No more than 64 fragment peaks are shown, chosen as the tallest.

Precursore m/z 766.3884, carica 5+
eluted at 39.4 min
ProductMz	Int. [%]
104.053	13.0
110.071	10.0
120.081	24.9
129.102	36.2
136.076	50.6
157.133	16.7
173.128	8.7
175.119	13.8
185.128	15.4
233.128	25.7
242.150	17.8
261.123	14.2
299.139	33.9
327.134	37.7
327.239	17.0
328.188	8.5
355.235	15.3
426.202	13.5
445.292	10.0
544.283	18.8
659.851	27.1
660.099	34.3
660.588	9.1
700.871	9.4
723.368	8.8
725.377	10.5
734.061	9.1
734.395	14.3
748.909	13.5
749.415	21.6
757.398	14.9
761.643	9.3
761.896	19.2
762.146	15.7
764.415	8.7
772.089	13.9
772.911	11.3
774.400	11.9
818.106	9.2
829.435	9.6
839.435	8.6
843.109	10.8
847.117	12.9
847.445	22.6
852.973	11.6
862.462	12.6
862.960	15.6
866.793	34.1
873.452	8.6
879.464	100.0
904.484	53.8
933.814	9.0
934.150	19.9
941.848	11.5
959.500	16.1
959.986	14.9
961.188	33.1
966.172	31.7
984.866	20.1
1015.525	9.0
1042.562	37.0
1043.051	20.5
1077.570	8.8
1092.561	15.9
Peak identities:
175.12: y1
445.29: y7 2+
749.42: y13 2+
862.46: y15 2+
959.50: y17 2+
1077.57: y19 2+
818.11: y23 3+
847.12: y24 3+
879.46: y25 3+
933.81: y26 3+
966.17: y27 3+
327.13: b2
426.20: b3
299.14: a2
242.15: int. AGL
328.19: int. VLD
104.05: M immonium
110.07: H immonium
120.08: F immonium
136.08: Y immonium
847.45: y24 3+ M+1
862.96: y15 2+ M+1
934.15: y26 3+ M+1
Top hit: YYVLDMFPYPSGAGLHVGHPEGYTATDIVARFKR (prob. 90%)
PTMs: none | Calculated mass: 3826.8930 Da | Intensity explained: 42% | Bond coverage: 13 of 33 | Protein match: Leucine--tRNA ligase (leuS, B2UM29) | Observed mass: 3826.906 Da | Residues the ladder does not order: L4-F7, G12-L15, H16-V17, G18-H19, P20-E21, G22-D27, I28-K33

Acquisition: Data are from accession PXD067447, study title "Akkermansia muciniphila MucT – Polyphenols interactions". Sample organism: Akkermansia muciniphila ATCC BAA-835. The sample: strain: MucT (ATCC BAA-835); material: cells; medium: basal medium; treatment: vehicle control; time: 21 h. Digestion of the proteins employed trypsin. Note that the data were acquired on Orbitrap Exploris 480 with HCD fragmentation.